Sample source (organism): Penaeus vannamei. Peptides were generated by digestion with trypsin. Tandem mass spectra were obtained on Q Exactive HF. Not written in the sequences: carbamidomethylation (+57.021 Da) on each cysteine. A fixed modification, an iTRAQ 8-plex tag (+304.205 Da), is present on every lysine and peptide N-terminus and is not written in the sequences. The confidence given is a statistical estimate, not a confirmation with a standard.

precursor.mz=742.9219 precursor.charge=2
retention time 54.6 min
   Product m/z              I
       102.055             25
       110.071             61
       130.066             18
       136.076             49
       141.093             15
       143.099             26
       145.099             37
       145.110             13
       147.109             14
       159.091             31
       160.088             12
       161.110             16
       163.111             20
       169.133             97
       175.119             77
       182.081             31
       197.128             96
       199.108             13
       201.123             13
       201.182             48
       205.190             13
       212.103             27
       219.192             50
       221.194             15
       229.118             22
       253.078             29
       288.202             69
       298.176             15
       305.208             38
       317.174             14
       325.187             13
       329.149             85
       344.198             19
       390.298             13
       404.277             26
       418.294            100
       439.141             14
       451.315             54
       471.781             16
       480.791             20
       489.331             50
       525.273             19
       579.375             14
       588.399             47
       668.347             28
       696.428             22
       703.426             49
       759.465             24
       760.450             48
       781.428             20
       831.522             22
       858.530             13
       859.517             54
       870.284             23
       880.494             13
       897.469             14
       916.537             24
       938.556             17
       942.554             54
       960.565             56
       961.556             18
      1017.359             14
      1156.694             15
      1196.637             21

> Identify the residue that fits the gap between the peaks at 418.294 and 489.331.
Delta = 71.037; match: alanine (A) (residue mass 71.037).

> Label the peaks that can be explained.
136.076 = Imm-Y; 182.081 = y(1); 298.176 = internal VTP; 329.149 = y(2); 344.198 = internal PVF; 390.298 = a(1); 418.294 = b(1); 489.331 = b(2); 525.273 = y(4); 588.399 = b(3); 703.426 = b(4); 760.450 = b(5); 831.522 = a(6); 859.517 = b(6); 942.554 = b(7)-H2O; 960.565 = b(7); 1156.694 = b(9)

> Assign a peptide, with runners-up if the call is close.
1. IAVDGVTPVFY, firm, 99%

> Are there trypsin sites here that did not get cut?
It has none.

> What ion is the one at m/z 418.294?
Identity of m/z 418.294: b(1) - the first residue (I), charge 1+.

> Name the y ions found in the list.
y1, y2 and y4.